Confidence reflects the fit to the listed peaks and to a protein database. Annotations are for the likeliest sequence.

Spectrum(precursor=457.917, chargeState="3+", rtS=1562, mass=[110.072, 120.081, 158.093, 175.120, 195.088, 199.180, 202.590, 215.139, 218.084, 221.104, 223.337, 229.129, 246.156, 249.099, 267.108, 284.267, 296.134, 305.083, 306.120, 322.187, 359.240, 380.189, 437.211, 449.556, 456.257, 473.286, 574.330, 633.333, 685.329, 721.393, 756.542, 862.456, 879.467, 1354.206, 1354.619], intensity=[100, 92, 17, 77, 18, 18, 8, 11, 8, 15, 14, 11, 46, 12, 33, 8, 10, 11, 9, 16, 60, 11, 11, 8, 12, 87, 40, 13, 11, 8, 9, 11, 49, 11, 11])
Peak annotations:
175.120,y1 +R
246.156,y2 +A
359.240,y3 +L
473.286,y4 +N
574.330,y5 +T
721.393,y6 +F
879.467,y8 +GT
158.093,y1-NH3
229.129,y2-NH3
456.257,y4-NH3
633.333,b6-H2O
199.180,a2
195.088,int HG
249.099,int EH-H2O
267.108,int EH
296.134,int HGT
380.189,int LEH
437.211,int LEHG
110.072,Imm-H
120.081,Imm-F
Candidate sequences:
1) ILEHGTFTNLAR [99%]
Modified residues: none | Molecular formula: C61H98N18O18 | Monoisotopic mass: 1370.7306 Da | Matched intensity: 82% | Backbone bonds with an ion: 7 of 11 | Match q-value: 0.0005 | Source protein: Transcription elongation factor Spt6 (SMACR_06525, A0A8S8ZCZ9) | Position in protein: 735-746 | Protein's organism: Sordaria macrospora | Precursor neutral mass: 1370.729 Da | Stretches of unproven order: I1-H4, G5-T6

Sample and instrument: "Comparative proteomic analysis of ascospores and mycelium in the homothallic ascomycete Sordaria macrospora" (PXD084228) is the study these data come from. Sample origin: Sordaria macrospora. Recorded for this sample: genotype: wild type; medium: SWG medium. Digestion protease: trypsin. Instrument: Q Exactive HF (fragmentation by HCD).